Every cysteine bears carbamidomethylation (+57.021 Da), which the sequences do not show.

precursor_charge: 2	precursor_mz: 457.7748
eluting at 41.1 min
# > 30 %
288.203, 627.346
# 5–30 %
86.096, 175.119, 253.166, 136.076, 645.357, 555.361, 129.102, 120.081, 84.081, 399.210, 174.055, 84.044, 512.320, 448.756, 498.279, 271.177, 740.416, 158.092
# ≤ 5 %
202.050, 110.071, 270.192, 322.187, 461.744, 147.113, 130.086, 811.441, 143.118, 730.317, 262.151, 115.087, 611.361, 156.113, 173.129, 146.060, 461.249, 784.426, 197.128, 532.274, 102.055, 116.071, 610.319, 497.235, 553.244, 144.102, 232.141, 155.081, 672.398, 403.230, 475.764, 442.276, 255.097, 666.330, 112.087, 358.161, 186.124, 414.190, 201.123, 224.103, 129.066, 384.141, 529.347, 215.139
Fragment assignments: 175.119 y1 +R, 288.203 y2 +L, 403.230 y3 +D, 532.274 y4 +E, 645.357 y5 +L, 270.192 b2 +LR, 512.320 b4 +LE, 627.346 b5 +D, 158.092 y1-NH3, 271.177 y2-NH3, 784.426 y6-NH3, 253.166 b2-NH3, 610.319 b5-NH3, 358.161 internal LED, 84.044 immonium E-H2O, 86.096 immonium L/I, 102.055 immonium E, 112.087 immonium R-NH3
Proposed sequence: LRLEDLR [almost certain, 99%]
PTMs: none
Chemical formula: C39H71N13O12
Mass error: +0.6 ppm
Share of listed intensity explained: 63%
Bonds covered: 5 of 6
Observed mass: 913.535 Da
Order not fixed by the main ion series: L1-R2

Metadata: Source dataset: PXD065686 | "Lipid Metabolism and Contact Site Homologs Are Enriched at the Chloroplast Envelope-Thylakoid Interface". In terms of species, the sample is from Lathyrus oleraceus. The proteins underwent trypsin digestion. MS instrument: Orbitrap Eclipse.